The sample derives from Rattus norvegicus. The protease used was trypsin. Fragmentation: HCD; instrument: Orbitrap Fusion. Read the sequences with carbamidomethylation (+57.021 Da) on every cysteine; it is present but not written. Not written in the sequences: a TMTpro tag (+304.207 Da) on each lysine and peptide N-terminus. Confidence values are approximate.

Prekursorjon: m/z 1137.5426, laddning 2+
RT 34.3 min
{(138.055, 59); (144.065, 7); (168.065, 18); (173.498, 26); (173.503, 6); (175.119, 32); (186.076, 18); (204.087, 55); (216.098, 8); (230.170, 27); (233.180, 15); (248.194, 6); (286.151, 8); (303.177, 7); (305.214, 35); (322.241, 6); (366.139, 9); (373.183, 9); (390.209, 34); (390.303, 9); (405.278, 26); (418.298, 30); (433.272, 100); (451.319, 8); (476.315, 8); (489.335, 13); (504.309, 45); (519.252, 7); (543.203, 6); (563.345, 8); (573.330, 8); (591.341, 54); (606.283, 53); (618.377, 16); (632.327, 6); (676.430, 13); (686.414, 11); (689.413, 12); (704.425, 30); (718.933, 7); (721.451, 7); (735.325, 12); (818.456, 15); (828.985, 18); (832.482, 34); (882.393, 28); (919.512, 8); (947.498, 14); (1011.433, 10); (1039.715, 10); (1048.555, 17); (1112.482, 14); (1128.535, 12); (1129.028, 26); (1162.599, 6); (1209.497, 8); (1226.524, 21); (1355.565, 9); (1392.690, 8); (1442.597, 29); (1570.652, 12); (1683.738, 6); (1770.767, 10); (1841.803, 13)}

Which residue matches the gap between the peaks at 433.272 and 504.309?
The interval measures 71.037 and matches alanine (A), residue mass 71.037.

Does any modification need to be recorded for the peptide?
None.

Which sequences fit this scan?
* QASLQSENTEFESESQR, probability 99%

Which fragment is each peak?
175.119 (y1) | 216.098 (internal QS) | 286.151 (y2-17) | 303.177 (y2) | 305.214 (intact tag) | 373.183 (y3-17) | 390.209 (y3) | 405.278 (a1) | 433.272 (b1) | 476.315 (a2) | 504.309 (b2) | 519.252 (y4) | 563.345 (a3) | 573.330 (b3-18) | 591.341 (b3) | 606.283 (y5) | 676.430 (a4) | 686.414 (b4-18) | 704.425 (b4) | 735.325 (y6) | 832.482 (b5) | 882.393 (y7) | 919.512 (b6) | 1011.433 (y8) | 1048.555 (b7) | 1112.482 (y9) | 1128.535 (precursor-18(2+)) | 1129.028 (precursor-17(2+)) | 1162.599 (b8) | 1209.497 (y10-17) | 1226.524 (y10) | 1355.565 (y11) | 1392.690 (b10) | 1442.597 (y12) | 1570.652 (y13) | 1683.738 (y14) | 1770.767 (y15) | 1841.803 (y16)

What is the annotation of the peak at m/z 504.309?
At m/z 504.309 the ion is b2, which denotes the first 2 residues (QA), charge 1+.

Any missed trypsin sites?
None were missed.

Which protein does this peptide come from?
Melanoma inhibitory activity protein 2 (Mia2, A0A8I5ZSK4), residues 965 to 981.

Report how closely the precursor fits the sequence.
Taking 1137.5439 as the calculated m/z, the error equals -1.1 ppm.